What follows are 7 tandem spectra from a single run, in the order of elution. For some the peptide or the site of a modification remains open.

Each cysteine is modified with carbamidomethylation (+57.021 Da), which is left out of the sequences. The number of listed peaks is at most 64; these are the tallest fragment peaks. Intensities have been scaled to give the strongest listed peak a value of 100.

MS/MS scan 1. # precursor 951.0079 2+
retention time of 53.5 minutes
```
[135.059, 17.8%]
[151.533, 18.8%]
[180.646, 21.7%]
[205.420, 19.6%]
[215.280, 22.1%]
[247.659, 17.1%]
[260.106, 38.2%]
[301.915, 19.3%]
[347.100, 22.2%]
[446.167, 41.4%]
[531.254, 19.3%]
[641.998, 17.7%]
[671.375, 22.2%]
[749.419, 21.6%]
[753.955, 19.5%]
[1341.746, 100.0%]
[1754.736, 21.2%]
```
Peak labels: y12 1341.746 | y12++ 671.375 | b2 260.106 | b4 446.167 | int CEG 347.100
Hits: {"VCEGIPIVLCGNKVDVK via the M+1 peak": "60%"}
Precursor neutral mass: 1900.001 Da (M+1 peak)

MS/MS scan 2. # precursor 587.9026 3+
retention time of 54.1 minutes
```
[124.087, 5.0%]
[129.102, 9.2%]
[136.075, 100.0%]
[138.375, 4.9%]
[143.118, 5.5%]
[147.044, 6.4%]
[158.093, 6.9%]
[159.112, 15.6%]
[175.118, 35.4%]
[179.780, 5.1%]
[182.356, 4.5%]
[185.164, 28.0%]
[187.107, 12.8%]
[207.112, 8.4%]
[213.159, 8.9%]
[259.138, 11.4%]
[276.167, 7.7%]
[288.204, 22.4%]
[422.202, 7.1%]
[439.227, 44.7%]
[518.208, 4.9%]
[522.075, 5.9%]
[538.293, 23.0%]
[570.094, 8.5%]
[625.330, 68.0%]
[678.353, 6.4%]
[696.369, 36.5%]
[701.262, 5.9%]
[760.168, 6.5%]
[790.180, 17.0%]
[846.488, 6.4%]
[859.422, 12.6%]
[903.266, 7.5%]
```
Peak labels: y1 175.118 | y2 276.167 | y3 439.227 | y4 538.293 | y5 625.330 | y6 696.369 | y7 859.422 | b5 570.094 | b7 790.180 | b8 903.266 | y2-NH3 259.138 | y3-NH3 422.202 | y6-H2O 678.353 | a2 158.093 | int SV-CO 159.112 | int SV 187.107 | imm(Y) 136.075
Hits: {"ANDSEYGLYASVYTR with an iron(III) ion in place of three protons (+52.911 Da) (unlocalised)": "90%"}
Precursor neutral mass: 1760.686 Da

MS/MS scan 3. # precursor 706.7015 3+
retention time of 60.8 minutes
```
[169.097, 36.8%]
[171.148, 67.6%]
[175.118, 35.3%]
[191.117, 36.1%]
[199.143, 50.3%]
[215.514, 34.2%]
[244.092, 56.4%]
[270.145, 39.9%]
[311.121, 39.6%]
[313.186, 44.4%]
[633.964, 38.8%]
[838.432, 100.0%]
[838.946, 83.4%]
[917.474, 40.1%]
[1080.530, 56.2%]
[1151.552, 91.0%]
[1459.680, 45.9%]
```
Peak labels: y1 175.118 | y8 917.474 | y9 1080.530 | y10 1151.552 | y16++ 838.432 | b2 199.143 | b3 313.186 | a2 171.148 | int NE 244.092 | int PTA 270.145
Hits: {"VVNEPTAAALAYGLEKEADR via the M+1 peak": "90%"}
Bonds covered: 7 of 19
Precursor neutral mass: 2117.083 Da (M+1 peak)

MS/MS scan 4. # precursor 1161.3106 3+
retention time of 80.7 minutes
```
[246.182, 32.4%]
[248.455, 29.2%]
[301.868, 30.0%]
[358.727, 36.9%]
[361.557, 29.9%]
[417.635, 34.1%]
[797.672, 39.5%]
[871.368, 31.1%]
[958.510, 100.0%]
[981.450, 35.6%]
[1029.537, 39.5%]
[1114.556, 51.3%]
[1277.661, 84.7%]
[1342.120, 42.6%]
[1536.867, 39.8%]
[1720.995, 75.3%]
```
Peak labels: y2 246.182 | y9 958.510 | y12 1277.661 | b16 1536.867 | b18 1720.995
Hits: {"ISGIGTVPVGRVETGIIAPGMVVTFAPANVTTEVK via the M+1 peak": "60%"}
Precursor neutral mass: 3480.910 Da (M+1 peak)

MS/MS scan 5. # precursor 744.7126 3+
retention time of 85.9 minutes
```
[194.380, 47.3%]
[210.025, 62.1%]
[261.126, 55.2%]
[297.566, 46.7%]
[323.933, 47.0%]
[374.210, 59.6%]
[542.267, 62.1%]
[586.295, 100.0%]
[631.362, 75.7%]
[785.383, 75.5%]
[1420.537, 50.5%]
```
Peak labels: y3 374.210 | y5 586.295 | y7 785.383 | b2 261.126 | int PMVDV 542.267
Hits: {"M(ox)LVPMVDVIFADVAQPDQAR via the M+1 peak": "55%", "MLVPM(ox)VDVIFADVAQPDQAR via the M+1 peak": "5%"}
Precursor neutral mass: 2231.116 Da (M+1 peak)

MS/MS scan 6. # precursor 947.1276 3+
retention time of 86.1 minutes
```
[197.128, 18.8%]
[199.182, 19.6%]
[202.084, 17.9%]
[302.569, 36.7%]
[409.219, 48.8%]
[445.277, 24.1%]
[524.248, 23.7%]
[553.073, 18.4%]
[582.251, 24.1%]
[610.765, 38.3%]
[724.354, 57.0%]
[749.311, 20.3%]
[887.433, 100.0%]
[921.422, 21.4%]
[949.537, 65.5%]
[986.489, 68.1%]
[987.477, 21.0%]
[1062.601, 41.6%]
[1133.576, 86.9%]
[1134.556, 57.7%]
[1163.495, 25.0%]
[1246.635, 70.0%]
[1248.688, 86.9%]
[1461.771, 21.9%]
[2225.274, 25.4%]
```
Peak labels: y3 409.219 | y4 524.248 | y6 724.354 | y7 887.433 | y8 986.489 | y9 1133.576 | y10 1246.635 | b6 749.311 | b12 1163.495
Hits: {"WMM(ox)GNLASGGAAGATSLLFVYSLDYAR via the M+1 peak": "45%", "WM(ox)MGNLASGGAAGATSLLFVYSLDYAR via the M+1 peak": "35%", "W(ox)MMGNLASGGAAGATSLLFVYSLDYAR via the M+1 peak": "10%"}
Precursor neutral mass: 2838.361 Da (M+1 peak)

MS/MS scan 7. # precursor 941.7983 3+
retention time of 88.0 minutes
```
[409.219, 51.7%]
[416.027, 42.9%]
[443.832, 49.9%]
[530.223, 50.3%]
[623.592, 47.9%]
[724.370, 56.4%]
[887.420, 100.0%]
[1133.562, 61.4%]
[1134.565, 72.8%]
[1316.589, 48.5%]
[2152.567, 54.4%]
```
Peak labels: y3 409.219 | y6 724.370 | y7 887.420 | y9 1133.562 | y9 isotope 1134.565
Hits: {"WMMGNLASGGAAGATSLLFVYSLDYAR via the M+1 peak": "60%"}
Precursor neutral mass: 2822.373 Da (M+1 peak)

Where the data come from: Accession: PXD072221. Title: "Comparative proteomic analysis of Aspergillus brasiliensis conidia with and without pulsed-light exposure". Source organism: Aspergillus brasiliensis CBS 101740. Shotgun proteomics compared Aspergillus brasiliensis conidia exposed to a high-fluence pulsed-light treatment (xenon lamp) with untreated conidia, to assess molecular alterations such as oxidative damage. Four biological replicates per condition, label-free. Proteins briefly migrated in SDS-PAGE, excised as a single band, cysteines alkylated, trypsin digested; label-free LC-MS/MS on a Q Exactive HF. The sample: strain: CBS 101740; material: conidia; treatment: pulsed light; dose: 1.24 J/cm2. Proteins were cut into peptides with trypsin. Which instrument? Q Exactive HF.